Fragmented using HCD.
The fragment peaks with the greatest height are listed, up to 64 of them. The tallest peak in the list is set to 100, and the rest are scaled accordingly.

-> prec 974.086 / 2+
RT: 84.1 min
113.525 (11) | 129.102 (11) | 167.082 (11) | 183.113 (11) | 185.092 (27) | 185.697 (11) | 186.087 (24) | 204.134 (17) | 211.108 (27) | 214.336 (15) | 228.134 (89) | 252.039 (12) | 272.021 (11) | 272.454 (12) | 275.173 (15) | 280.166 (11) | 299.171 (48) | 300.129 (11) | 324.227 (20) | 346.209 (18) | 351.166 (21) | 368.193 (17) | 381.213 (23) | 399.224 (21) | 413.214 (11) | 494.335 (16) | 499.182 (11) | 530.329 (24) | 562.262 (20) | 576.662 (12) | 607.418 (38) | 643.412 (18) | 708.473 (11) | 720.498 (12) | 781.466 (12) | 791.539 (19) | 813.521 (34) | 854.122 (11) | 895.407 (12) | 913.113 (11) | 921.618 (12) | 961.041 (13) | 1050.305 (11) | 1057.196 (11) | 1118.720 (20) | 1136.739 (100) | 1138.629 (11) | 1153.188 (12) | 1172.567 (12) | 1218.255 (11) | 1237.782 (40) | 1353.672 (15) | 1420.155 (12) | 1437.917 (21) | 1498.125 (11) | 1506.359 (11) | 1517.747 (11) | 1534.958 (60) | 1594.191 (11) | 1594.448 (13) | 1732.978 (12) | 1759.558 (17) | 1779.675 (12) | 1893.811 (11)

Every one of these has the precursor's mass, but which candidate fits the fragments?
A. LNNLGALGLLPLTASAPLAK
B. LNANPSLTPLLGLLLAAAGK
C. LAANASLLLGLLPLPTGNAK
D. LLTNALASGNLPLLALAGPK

The answer is LNANPSLTPLLGLLLAAAGK, option B.

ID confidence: high, 99%
Fragment annotation: 129.102: y1-H2O | 167.082: int(PS-H2O) | 185.092: int(PS) | 186.087: int(NA) | 204.134: y2 | 211.108: b2-NH3 | 228.134: b2 | 275.173: y3 | 299.171: b3 | 300.129: int(NAN) | 324.227: int(PLL) | 346.209: y4 | 399.224: int(PSLT) | 413.214: b4 | 494.335: int(PLLGL) | 530.329: y6 | 607.418: int(PLLGLL) | 643.412: y7 | 813.521: y9 | 1136.739: y12 | 1237.782: y13 | 1534.958: y16